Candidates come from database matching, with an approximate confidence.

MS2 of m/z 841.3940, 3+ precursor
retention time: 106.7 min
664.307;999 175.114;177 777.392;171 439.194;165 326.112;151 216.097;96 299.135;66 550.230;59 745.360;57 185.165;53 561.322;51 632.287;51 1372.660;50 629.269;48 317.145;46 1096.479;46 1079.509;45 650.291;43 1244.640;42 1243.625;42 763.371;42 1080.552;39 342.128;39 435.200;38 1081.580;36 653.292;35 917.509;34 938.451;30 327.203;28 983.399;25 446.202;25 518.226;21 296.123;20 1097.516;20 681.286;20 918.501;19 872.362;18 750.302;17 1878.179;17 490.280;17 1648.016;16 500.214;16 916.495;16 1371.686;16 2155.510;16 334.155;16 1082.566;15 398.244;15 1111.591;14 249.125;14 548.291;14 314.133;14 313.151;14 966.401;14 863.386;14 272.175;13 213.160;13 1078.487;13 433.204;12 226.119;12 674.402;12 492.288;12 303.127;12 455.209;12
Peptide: SQTFWLPDTFGYSSQLPQLC(triox)R, 0.40
Precursor neutral mass: 2521.160 Da
Marked peaks: 216.10 b2, 226.12 internal PQ, 249.13 internal TF, 296.12 internal PDT-H2O, 299.14 b3-H2O, 303.13 internal SSQ, 314.13 internal PDT, 317.15 b3, 326.11 y2, 334.16 internal FW, 435.20 internal TFW, 439.19 y3, 446.20 b4-H2O, 518.23 internal PDTFG, 550.23 y4-NH3, 632.29 b5-H2O, 650.29 b5, 664.31 y5, 681.29 internal PDTFGY, 745.36 b6-H2O, 763.37 b6, 777.39 y6, 1079.51 y9

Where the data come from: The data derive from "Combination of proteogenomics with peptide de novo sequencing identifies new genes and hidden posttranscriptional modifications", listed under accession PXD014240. Source species: Sordaria macrospora. Conditions of this sample: strain: R19027 (wild type); genotype: wild type; genome: PRJNA391581; material: mycelium; time: 7 days; medium: BMM liquid medium; method: trypsin digestion, pH 8. The proteins were cleaved with trypsin.